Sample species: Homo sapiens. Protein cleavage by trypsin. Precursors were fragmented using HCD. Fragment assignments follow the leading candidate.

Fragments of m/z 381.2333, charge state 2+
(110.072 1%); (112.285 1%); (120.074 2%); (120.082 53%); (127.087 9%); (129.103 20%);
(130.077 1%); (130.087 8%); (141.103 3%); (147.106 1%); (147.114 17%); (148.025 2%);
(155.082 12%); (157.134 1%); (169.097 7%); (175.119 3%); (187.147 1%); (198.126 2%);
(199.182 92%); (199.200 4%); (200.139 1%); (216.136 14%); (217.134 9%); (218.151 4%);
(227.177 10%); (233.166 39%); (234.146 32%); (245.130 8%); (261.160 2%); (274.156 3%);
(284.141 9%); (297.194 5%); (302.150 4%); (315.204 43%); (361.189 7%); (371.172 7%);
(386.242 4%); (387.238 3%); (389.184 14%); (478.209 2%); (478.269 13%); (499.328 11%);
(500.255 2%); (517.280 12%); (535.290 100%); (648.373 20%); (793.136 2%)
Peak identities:
| m/z | ion |
|---|---|
| 147.114 | y1 +K |
| 234.146 | y2 +S |
| 478.269 | y4 +PF |
| 535.290 | y5 +G |
| 648.373 | y6 +I |
| 227.177 | b2 +II |
| 129.103 | y1-H2O |
| 130.087 | y1-NH3 |
| 216.136 | y2-H2O |
| 517.280 | y5-H2O |
| 199.182 | a2 |
| 127.087 | internal GP-CO |
| 155.082 | internal GP |
| 217.134 | internal PF-CO |
| 245.130 | internal PF |
| 302.150 | internal GPF |
| 389.184 | internal GPFS |
| 120.082 | immonium F |
Proposed sequence: IIGPFSK
ID confidence: near certain, 99%
Modified residues: none; Theoretical neutral mass: 760.4483 Da; Precursor mass error: +4.9 ppm; Intensity explained: 72%; Protein match: Cytosolic carboxypeptidase 1 (AGTPBP1, Q9UPW5); Protein's organism: Homo sapiens; Neutral mass: 760.452 Da; Order not shown by the fragments: P4-F5